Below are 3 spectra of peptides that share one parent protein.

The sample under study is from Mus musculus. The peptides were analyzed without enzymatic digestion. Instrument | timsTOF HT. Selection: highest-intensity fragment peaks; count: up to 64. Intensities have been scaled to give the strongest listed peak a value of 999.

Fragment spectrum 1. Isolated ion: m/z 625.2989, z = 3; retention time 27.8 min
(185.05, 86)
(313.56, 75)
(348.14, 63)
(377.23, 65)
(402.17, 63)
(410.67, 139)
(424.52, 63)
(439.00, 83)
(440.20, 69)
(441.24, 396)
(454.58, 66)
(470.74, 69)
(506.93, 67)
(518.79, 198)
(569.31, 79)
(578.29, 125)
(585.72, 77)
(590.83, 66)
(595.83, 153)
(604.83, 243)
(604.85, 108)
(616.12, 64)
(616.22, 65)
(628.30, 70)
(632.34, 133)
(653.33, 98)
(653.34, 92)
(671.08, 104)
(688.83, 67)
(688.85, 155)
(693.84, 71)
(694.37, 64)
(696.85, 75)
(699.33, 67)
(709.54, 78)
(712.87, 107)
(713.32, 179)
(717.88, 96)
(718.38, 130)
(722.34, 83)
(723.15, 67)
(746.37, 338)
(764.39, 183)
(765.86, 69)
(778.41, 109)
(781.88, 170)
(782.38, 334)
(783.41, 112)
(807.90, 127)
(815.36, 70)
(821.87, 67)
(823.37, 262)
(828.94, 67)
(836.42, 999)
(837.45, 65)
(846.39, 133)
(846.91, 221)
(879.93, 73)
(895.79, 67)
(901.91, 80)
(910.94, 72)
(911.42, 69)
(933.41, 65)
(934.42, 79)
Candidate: DSGSSEEKLYSLHPDPI
Estimated confidence: 99%
Assignments:
185.05,b2-H2O+
410.67,b8++
441.24,y4+
578.29,y5+
764.39,y13++
765.86,b14++
778.41,y7+
807.90,y14++
823.37,b15++
836.42,y15++
879.93,y16++
933.41,b9+

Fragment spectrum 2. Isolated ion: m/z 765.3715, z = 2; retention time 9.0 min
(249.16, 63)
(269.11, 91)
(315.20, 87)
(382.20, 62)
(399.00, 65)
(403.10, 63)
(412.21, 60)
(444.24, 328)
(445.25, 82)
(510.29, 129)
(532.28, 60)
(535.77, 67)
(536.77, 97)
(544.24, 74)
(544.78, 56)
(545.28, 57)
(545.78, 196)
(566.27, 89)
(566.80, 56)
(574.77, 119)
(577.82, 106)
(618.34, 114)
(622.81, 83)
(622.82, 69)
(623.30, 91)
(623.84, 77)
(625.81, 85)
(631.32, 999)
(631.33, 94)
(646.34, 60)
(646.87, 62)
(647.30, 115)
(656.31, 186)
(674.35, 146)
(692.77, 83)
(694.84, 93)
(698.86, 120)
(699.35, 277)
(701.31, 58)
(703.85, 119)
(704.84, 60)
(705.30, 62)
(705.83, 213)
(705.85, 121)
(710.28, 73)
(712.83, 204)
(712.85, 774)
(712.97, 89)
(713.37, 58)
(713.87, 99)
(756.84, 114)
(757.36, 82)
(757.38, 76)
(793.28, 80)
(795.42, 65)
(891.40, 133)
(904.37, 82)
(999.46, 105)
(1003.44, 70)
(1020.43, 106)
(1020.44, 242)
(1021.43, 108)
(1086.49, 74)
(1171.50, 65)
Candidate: KVTDSGSSEEKLYS
Estimated confidence: 99%
Assignments:
269.11,y2+
382.20,y3+
444.24,b4+
510.29,y4+
574.77,b11++
622.81,b12-NH3++
623.30,b12-NH3++ M+1
631.32,b12++
703.85,b13-H2O++
712.85,b13++
756.84,p-NH3++
891.40,b9+
999.46,y9+
1003.44,b10-NH3+
1020.44,b10+
1086.49,y10+

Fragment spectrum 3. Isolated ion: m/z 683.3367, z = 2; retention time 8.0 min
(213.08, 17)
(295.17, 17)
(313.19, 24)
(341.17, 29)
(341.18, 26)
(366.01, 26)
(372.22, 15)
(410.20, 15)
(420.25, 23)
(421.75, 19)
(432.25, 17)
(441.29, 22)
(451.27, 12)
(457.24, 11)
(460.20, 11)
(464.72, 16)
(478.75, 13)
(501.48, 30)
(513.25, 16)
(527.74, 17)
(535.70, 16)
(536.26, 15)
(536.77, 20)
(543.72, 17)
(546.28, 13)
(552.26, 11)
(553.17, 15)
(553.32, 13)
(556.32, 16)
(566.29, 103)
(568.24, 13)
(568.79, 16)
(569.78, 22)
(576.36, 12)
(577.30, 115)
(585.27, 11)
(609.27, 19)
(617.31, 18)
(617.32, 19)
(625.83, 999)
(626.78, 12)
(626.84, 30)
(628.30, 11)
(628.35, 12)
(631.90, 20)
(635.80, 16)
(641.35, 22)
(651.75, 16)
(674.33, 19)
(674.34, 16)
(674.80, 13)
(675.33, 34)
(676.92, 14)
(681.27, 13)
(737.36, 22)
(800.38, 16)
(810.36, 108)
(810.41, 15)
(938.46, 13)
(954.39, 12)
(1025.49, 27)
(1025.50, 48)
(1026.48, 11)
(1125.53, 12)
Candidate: DPKSKEDDRYL
Estimated confidence: 99%
Assignments:
213.08,b2+
295.17,y2+
313.19,a3+
341.18,b3+
410.20,b4-H2O+
451.27,y3+
460.20,int. SKED
513.25,y8++
527.74,b9-NH3++
536.26,b9++
556.32,b5+
566.29,y4+
568.79,y9-NH3++
577.30,y9++
609.27,b10-NH3++
617.31,y10-NH3++
625.83,y10++
674.33,p-H2O++
800.38,b7+
810.36,y6+
938.46,y7+
1025.49,y8+

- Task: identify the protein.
  Osteopontin (Spp1, P10923).

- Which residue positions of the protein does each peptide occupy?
  KVTDSGSSEEKLYS (20-33), DSGSSEEKLYSLHPDPI (23-39), DPKSKEDDRYL (268-278).

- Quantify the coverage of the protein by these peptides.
  11%, that is 31 of 294 residues.